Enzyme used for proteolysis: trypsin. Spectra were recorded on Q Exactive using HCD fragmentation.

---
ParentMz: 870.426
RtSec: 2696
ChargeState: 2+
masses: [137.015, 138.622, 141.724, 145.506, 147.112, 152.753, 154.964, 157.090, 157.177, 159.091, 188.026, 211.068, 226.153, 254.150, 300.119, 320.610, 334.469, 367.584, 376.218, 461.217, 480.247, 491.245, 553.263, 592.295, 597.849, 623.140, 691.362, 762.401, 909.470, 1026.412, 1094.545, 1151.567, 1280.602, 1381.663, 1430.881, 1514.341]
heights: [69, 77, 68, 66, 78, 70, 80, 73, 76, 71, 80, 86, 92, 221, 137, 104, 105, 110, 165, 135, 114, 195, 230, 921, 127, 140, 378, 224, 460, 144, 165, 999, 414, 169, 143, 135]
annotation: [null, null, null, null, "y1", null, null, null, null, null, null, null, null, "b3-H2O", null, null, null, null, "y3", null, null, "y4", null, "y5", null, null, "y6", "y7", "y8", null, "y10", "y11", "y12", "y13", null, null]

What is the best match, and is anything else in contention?
1) GTLSTEGGQFAVTDTQK: 0.99

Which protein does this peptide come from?
Alanine--tRNA ligase (alaS, A0A2K8UFT4), residues 500 to 516.

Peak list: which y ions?
y1, y3, y4, y5, y6, y7, y8, y10, y11, y12 and y13.